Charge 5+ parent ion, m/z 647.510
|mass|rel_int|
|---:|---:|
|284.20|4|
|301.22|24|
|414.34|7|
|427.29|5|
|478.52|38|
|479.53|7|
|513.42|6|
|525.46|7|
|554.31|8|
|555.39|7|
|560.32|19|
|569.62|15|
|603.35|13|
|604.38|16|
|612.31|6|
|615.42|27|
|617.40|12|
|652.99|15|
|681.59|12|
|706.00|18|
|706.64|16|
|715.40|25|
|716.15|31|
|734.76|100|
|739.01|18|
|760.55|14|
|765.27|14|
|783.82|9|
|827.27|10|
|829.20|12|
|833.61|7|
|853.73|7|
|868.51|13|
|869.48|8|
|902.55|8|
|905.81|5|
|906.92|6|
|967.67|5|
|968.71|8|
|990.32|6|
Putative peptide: YHLVDKEHDSAEGSHVSGQSN(+0.98)GRDPQALAK (moderate, 75%); YHLVDKEHDSAEGSHVSGQSNGRDPQ(+0.98)ALAK (very weak, 5%); YHLVDKEHDSAEGSHVSGQ(+0.98)SNGRDPQALAK (very weak, 5%)
Same sequence; the site is what is uncertain.
Protein: Protein argonaute-3 (AGO3, Q9H9G7); Protein positions: 816-845; Observed mass: 3232.514 Da
Peak assignments (first sequence):
478.52,y9++
715.40,y14++
765.27,y15++ +V
833.61,y16++ +H
905.81,y18++ +GS
783.82,y23+++
301.22,b2+ +YH
414.34,b3+ +L
853.73,b15++
760.55,b21+++
569.62,b9++ or b15+++

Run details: Organism(s): Homo sapiens. Conditions of this sample: strain: MDA-MB-231; material: cells; extract: avidin pulldown of biotinylated proteins. Peptides were generated by digestion with trypsin. Acquisition was done on LTQ Orbitrap Velos. Fragment tolerance: 0.5 m/z.